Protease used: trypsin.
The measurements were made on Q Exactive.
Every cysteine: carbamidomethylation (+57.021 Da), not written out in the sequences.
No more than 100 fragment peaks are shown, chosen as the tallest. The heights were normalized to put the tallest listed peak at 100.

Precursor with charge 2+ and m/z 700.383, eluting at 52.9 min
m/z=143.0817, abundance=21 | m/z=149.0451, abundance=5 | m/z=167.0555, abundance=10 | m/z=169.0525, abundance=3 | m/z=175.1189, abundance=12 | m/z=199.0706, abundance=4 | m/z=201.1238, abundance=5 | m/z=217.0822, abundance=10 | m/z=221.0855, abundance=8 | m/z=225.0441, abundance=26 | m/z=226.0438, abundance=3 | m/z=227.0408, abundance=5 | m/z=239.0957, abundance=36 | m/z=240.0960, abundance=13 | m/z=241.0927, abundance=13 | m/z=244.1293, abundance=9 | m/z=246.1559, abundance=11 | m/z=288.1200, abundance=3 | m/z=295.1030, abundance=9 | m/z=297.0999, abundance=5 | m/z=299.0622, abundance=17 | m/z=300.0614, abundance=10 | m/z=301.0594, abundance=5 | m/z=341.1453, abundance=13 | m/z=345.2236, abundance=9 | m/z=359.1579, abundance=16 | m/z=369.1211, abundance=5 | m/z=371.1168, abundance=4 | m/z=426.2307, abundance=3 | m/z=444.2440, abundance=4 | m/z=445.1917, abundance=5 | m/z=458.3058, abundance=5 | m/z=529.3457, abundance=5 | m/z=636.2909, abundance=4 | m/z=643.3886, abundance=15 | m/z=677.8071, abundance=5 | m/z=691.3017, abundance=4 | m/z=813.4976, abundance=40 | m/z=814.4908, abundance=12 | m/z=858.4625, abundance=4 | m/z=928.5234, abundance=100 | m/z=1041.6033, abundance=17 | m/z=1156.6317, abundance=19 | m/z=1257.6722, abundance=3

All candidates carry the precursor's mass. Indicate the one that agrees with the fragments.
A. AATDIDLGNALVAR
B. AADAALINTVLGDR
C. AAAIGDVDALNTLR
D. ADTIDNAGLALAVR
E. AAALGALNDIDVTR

Choice A, AATDIDLGNALVAR.

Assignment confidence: high, 99%
Peak annotations: 143.0817 = b2, 175.1189 = y1, 199.0706 = int TD-H2O, 217.0822 = int TD, 244.1293 = b3, 246.1559 = y2, 288.1200 = int ATD, 341.1453 = b4-H2O, 345.2236 = y3, 359.1579 = b4, 445.1917 = int TDID, 458.3058 = y4, 529.3457 = y5, 643.3886 = y6, 813.4976 = y8, 928.5234 = y9, 1041.6033 = y10, 1156.6317 = y11, 1257.6722 = y12